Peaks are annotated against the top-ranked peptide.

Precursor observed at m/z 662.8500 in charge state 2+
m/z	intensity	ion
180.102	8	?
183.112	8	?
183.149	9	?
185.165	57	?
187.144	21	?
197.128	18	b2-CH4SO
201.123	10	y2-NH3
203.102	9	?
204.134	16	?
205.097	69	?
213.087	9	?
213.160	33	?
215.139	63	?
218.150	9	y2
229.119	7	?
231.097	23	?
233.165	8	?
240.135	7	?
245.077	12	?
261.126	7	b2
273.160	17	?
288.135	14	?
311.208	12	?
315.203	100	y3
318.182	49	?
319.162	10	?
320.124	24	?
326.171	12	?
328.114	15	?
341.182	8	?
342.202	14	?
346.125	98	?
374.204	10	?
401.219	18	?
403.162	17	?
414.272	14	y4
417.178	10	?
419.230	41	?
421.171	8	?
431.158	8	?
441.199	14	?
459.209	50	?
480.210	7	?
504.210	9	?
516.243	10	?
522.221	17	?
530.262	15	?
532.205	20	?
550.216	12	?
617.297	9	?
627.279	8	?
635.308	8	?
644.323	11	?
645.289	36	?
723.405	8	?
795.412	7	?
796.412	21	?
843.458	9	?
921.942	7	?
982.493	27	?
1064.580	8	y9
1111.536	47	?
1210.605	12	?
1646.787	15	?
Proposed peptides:
1. IM(ox)TWLSYVPAK	90%
Mods: oxidation on M2
Formula: C63H97N13O16S
Calculated monoisotopic mass: 1323.6897 Da
Mass error: -3.2 ppm
Backbone bonds with an ion: 4 of 10
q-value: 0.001
Protein: Acetyl-CoA carboxylase, mitochondrial (HFA1, P32874)
Measured neutral mass: 1323.685 Da
Order not shown by the fragments: I1-M2, T3-Y7, A10-K11

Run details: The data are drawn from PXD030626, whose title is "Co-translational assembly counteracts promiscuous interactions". Material from Saccharomyces cerevisiae was analysed. Conditions of this sample: material: affinity pull-down eluate. Enzymatic digestion was performed using trypsin. The instrument in this experiment was Orbitrap Fusion Lumos. Fragments with a clear isotope pattern were recalculated as singly charged ions.